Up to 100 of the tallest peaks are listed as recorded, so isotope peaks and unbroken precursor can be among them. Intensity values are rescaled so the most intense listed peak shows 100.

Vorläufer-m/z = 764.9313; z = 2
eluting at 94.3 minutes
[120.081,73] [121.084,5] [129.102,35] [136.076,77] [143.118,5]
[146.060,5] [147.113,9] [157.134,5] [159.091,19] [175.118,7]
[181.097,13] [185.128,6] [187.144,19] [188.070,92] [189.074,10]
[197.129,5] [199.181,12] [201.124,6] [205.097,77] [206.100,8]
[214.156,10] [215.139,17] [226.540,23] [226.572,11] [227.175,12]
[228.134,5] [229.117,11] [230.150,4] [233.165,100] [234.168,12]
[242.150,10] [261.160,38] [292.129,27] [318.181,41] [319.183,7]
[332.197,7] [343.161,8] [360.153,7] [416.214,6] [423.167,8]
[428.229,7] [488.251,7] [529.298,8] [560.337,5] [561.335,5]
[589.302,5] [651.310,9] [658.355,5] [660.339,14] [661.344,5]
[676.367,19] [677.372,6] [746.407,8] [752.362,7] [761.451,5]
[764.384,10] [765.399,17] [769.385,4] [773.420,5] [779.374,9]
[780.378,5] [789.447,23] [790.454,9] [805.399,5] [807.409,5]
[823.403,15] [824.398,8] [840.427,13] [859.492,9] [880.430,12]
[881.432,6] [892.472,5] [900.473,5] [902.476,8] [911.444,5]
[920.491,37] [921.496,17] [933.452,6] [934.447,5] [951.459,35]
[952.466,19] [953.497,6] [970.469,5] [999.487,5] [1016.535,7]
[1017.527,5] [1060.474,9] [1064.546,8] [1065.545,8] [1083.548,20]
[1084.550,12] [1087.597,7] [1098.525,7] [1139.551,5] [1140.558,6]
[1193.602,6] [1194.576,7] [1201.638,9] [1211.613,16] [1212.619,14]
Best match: TLINDLLAN[Deamidated]GVGTVK
P(correct): 0.90
Alternatives: n/a
Mods: deamidation on N9 | Elemental formula: C67H117N17O23 | Calculated monoisotopic mass: 1527.8508 Da | Matched intensity: 9% | Backbone bonds with an ion: 7 of 14 | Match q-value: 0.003 | Neutral mass: 1527.848 Da
Peak assignments:
147.113 y1 +K
560.337 y6
746.407 y8 +AN[Deamidated]
859.492 y9 +L
1087.597 y11 +DL
1201.638 y12 +N
215.139 b2 +TL
129.102 y1-H2O
197.129 b2-H2O
187.144 a2

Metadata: The sample was taken from Fervidobacterium pennivorans DSM 9078. The sample: strain: DSM 9078; genome: CP003260. Protein digestion was performed with trypsin. The spectra were recorded on Orbitrap Exploris 480.